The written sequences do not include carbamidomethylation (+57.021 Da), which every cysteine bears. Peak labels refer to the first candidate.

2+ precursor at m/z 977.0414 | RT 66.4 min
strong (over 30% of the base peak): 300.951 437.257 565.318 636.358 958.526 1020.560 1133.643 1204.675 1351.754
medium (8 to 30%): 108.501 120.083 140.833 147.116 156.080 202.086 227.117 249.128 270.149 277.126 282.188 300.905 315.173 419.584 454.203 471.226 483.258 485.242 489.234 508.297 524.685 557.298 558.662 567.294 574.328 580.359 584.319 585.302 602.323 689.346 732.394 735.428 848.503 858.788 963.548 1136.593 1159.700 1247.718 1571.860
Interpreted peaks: 120.083 [Imm-F] | 156.080 [y1] | 202.086 [int. SN] | 227.117 [y2] | 270.149 [b3-18] | 315.173 [int. SNI] | 437.257 [y4] | 471.226 [b5-18] | 489.234 [b5] | 508.297 [y5] | 565.318 [y6] | 574.328 [a6] | 584.319 [b6-18] | 585.302 [b6-17] | 602.323 [b6] | 636.358 [y7] | 735.428 [y8] | 848.503 [y9] | 963.548 [y10] | 1020.560 [y11] | 1133.643 [y12] | 1204.675 [y13] | 1351.754 [y14]
Best candidate: TSVSNIFAIGDIVAGAPLAH (prob. 0.99)
Modified residues: none; Monoisotopic mass: 1952.0367 Da; Precursor error: +16.1 ppm; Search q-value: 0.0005; Source protein: Dihydrolipoyl dehydrogenase (lpdA, A0A1D2LH46); Taxon: Brochothrix thermosphacta; Measured neutral mass: 1952.068 Da; Cleavage: one end was not made by the enzyme

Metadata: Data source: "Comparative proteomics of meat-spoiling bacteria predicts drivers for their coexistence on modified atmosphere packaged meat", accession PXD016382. The sample: material: bacterial cells; medium: meat simulation medium; time: exponential growth phase. Digested with trypsin. Spectra from Q Exactive HF-X, fragmentation method HCD.